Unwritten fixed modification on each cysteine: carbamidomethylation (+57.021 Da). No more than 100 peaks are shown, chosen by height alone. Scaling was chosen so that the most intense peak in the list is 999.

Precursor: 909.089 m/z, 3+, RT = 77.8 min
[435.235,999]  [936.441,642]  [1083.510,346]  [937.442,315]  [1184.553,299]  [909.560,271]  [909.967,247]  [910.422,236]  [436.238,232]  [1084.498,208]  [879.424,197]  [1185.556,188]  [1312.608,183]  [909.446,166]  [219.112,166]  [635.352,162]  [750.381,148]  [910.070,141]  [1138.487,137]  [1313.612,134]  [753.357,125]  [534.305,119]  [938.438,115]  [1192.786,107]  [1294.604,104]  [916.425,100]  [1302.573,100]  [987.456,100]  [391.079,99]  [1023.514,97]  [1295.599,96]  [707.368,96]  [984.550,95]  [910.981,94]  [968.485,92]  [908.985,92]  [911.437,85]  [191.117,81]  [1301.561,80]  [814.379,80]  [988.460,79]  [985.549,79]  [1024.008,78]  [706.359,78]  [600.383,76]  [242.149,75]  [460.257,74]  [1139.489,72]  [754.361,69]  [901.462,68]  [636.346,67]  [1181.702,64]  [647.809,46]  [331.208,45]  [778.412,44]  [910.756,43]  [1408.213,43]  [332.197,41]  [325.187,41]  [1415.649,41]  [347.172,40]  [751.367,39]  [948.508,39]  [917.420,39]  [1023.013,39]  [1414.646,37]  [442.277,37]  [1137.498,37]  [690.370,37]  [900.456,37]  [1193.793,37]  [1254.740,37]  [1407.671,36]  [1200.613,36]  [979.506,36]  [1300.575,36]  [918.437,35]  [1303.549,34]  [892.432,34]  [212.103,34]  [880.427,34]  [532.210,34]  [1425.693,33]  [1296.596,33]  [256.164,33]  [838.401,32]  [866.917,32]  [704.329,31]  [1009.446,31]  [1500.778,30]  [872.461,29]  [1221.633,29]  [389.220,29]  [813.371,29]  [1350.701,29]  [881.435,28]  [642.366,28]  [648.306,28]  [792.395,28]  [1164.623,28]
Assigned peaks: y3 +PYR = 435.235, y4 +V = 534.305, y5 +T = 635.352, y6 +D = 750.381, y7 +E = 879.424, y8 +G = 936.441, y9 +F = 1083.510, y10 +T = 1184.553, y11 +Q = 1312.608, y12 +L = 1425.693, b2 +AF = 219.112, b3 +I = 332.197, b4 +G = 389.220, b5 +A = 460.257, b7 +M(+15.99)V = 706.359, b11 = 1137.498, b12 +Y = 1300.575, y8-H2O = 918.437, y11-H2O = 1294.604, y11-H2O^2 = 647.809, y12-H2O = 1407.671, y15-NH3^2 = 916.425, a2 = 191.117, int(LQ) = 242.149, y3 iso1 = 436.238, y11-H2O^2 iso1 = 648.306, y7 iso1 = 880.427, y7 iso2 = 881.435, y8 iso1 = 937.442, y8 iso2 = 938.438, y10 iso1 = 1185.556, y11-H2O iso1 = 1295.599, y11-H2O iso2 = 1296.596, y11 iso1 = 1313.612
Rank 1: AFIGAM(+15.99)VNGMEYLQTFGEDTVPYR, probability 0.70; else AFIGAMVNGM(+15.99)EYLQTFGEDTVPYR, probability 0.30
Same sequence; the site is what is uncertain.
Source protein: Phycobiliprotein ApcE (apcE, Q55544) | Measured neutral mass: 2724.245 Da

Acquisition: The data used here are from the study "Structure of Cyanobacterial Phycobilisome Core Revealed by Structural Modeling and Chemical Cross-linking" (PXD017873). Source species: Synechocystis sp. PCC 6803 substr. GT-S. Recorded for this sample: treatment: BS3 chemical cross-linking. The digesting enzyme was trypsin. Spectrometer: Q Exactive HF.